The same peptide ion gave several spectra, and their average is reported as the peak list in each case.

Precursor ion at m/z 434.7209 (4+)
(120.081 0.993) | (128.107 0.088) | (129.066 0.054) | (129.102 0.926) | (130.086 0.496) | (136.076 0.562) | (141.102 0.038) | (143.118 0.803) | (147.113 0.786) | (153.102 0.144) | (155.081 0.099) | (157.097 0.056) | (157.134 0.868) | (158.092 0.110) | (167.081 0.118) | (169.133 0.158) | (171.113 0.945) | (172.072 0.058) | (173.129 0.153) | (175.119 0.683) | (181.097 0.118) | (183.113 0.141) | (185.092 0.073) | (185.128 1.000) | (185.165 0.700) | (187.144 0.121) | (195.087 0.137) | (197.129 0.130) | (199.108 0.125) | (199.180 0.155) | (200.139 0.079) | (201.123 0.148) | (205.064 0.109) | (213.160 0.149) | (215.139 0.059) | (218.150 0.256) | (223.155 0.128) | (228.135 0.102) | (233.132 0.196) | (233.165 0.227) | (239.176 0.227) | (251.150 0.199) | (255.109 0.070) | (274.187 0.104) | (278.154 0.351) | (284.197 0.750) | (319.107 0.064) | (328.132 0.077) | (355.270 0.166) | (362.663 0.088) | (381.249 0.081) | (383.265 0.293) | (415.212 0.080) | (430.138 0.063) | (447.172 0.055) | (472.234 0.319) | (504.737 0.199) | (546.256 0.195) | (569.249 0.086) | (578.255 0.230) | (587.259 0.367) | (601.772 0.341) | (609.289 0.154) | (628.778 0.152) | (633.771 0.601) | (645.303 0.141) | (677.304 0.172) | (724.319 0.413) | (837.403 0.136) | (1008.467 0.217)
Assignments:
- y1-H2O, 129.10
- y1-NH3, 130.09
- a2, 143.12
- y1, 147.11
- b2-H2O, 153.10
- b2, 171.11
- y2, 278.15
- b3, 284.20
- internal M[Oxidation]GN, 319.11
- a4, 355.27
- y6²⁺, 362.66
- internal ALVP, 381.25
- b4, 383.27
- y3, 415.21
- internal HDGH, 447.17
- y4, 472.23
- y9²⁺, 504.74
- y10-CH4SO²⁺, 546.26
- y5-H2O, 569.25
- y10²⁺, 578.26
- y5, 587.26
- y11²⁺, 628.78
- y12-CH4SO²⁺, 645.30
- y12²⁺, 677.30
- y6, 724.32
- y7, 837.40
- y9, 1008.47
Peptide matches:
1) VALVPTM[Oxidation]GNLHDGHMK [secure, 99%]
Formula: C74H122N22O22S2
Calculated mass: 1734.8545 Da
Intensity explained: 46%
Bonds covered: 13 of 15
Order not shown by the fragments: V1-A2, G8-N9

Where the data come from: Sample: Escherichia coli. Which fragmentation method? HCD.